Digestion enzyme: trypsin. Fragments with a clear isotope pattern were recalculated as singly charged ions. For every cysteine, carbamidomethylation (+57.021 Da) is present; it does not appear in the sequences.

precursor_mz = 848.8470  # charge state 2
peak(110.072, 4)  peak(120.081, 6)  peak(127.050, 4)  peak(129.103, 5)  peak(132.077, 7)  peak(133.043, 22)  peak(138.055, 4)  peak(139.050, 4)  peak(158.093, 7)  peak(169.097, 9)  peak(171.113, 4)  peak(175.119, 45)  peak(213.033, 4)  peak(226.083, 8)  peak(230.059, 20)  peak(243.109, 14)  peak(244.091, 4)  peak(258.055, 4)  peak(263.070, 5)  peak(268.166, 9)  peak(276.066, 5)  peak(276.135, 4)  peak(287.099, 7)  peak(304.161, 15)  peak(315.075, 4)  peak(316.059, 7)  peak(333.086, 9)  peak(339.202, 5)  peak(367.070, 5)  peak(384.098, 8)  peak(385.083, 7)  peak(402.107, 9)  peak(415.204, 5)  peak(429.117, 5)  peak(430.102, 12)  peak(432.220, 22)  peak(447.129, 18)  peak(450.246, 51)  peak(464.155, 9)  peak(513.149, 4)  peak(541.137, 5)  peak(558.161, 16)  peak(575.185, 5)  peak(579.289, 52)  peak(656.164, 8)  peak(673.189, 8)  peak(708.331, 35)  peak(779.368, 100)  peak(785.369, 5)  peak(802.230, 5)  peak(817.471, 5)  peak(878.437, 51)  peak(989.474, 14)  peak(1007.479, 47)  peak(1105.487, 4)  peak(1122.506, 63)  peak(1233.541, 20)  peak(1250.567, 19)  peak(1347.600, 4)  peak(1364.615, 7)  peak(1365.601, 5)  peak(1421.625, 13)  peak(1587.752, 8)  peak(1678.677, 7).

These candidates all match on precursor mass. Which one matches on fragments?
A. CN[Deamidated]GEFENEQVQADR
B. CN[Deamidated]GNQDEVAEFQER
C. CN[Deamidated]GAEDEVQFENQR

Answer: B (CN[Deamidated]GNQDEVAEFQER).

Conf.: 0.99
Peak labels:
120.081,F immonium
133.043,a1
158.093,y1-NH3
171.113,internal-VA
175.119,y1
243.109,internal-NQ
244.091,internal-QD
258.055,b2-H2O
276.066,b2
276.135,internal-FQ
287.099,internal-N[Deamidated]GN
304.161,y2
315.075,b3-H2O
316.059,b3-NH3
333.086,b3
429.117,b4-H2O
430.102,b4-NH3
432.220,y3
447.129,b4
558.161,b5-NH3
575.185,b5
579.289,y4
673.189,b6-NH3
708.331,y5
779.368,y6
802.230,b7-NH3
878.437,y7
989.474,y8-H2O
1007.479,y8
1105.487,y9-NH3
1122.506,y9
1233.541,y10-NH3
1250.567,y10
1364.615,y11
1421.625,y12